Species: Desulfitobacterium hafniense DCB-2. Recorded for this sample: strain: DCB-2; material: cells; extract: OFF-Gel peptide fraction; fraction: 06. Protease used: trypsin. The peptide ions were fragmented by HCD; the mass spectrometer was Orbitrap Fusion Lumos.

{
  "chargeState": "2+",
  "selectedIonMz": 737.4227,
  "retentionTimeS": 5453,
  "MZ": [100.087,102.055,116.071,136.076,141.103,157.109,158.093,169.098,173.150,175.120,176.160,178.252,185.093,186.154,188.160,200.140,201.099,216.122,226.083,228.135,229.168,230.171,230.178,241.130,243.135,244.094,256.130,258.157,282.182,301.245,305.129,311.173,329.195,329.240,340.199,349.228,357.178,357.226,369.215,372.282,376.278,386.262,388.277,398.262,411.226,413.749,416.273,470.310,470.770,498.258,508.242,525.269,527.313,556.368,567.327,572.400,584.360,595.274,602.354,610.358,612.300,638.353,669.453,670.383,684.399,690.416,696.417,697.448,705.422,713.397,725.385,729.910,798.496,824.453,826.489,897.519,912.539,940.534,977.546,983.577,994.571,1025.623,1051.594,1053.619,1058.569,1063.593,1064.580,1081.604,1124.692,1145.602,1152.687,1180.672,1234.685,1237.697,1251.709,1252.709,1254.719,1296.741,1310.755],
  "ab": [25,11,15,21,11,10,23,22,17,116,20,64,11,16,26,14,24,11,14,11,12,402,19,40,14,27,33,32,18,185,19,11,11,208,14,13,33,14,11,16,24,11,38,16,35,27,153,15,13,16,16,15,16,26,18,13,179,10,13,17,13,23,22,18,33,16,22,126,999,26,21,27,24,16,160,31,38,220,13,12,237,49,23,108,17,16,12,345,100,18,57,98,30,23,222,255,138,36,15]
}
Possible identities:
#1 [TMT6plex]-VSPALENLVM[Oxidation]R (very high)
Modifications: a TMT 6/10/11-plex tag on the N-terminus and oxidation on M10; Elemental formula: C61[13C]4H113N16[15N]O19S; Monoisotopic mass: 1472.8224 Da; Precursor error: +5.7 ppm; Protein: non-specific serine/threonine protein kinase (Dhaf_3844, B8FS72)
Fragment ions:
prec-CH4SO++: 705.42
tag ion: 230.17
y(10)-CH4SO: 1081.60
y(9)-CH4SO: 994.57
b(7): 940.53
b(1): 329.24
a(1): 301.25
b(4): 584.36
b(6): 826.49
b(2): 416.27
b(5): 697.45
y(1): 175.12
b(8): 1053.62
a(9): 1124.69
b(9): 1152.69
a(8): 1025.62
a(2): 388.28
a(7): 912.54
internal PALE: 411.23
internal SPA: 256.13
internal LEN: 357.18
y(2)-CH4SO: 258.16
y(8)-CH4SO: 897.52
a(4): 556.37
y(6)-CH4SO: 713.40
a(6): 798.50
y(1)-NH3: 158.09
internal PALENL: 638.35
a(5): 669.45
y(2)-NH3: 305.13
internal PAL: 282.18
y(10): 1145.60
y(9): 1058.57
b(2)-H2O: 398.26
y(4)-CH4SO: 470.31
internal PALEN: 525.27
y(3)-CH4SO: 357.23
internal SPAL: 369.22
imm. E: 102.06
y(1)-H2O: 157.11